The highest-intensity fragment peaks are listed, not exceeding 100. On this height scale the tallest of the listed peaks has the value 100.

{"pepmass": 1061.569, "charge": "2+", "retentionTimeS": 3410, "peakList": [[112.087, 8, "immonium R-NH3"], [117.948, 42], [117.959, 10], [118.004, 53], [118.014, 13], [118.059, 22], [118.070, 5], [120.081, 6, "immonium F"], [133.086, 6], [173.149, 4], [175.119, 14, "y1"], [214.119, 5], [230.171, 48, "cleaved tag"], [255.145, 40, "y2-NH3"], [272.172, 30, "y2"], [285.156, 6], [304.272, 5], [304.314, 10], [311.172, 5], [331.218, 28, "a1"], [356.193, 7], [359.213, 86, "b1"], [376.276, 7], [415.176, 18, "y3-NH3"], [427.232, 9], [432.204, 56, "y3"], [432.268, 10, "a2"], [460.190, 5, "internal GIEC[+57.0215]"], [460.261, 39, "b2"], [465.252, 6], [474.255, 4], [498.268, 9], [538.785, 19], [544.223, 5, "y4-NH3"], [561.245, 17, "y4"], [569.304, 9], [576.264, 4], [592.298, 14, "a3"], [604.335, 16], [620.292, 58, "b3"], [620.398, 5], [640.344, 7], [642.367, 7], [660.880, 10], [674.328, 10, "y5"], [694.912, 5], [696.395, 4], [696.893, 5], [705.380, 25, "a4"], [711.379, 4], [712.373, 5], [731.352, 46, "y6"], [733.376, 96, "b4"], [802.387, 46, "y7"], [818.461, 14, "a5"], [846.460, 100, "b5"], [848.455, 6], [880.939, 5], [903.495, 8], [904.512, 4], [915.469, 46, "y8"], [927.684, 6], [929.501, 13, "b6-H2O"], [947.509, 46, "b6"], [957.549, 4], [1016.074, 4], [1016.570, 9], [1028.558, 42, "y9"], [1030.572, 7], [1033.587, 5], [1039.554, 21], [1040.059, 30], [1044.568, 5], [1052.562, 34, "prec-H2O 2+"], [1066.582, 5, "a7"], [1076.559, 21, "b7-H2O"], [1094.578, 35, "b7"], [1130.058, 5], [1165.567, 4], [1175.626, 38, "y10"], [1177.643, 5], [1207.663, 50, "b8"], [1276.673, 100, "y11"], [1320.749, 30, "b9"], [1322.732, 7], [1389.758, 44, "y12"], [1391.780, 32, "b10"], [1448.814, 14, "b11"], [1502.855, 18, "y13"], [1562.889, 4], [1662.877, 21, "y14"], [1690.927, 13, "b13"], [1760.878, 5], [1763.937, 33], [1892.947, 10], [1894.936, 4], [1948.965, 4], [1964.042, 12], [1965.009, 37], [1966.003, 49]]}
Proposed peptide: [+229.1629]-ETC[+57.0215]LITFLLAGIEC[+57.0215]PR (prob. 0.99)
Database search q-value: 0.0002 | Taxon: Rattus norvegicus | Residues the ladder does not order: none

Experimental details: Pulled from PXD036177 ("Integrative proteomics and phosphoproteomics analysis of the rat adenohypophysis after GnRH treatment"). The sample derives from Rattus norvegicus. Experimental condition: material: adenohypophysis; multiplexed conditions: negative control and GnRH (gonadorelin) treated. Cleavage enzyme: trypsin. Note that the data were acquired on Q Exactive HF with HCD fragmentation.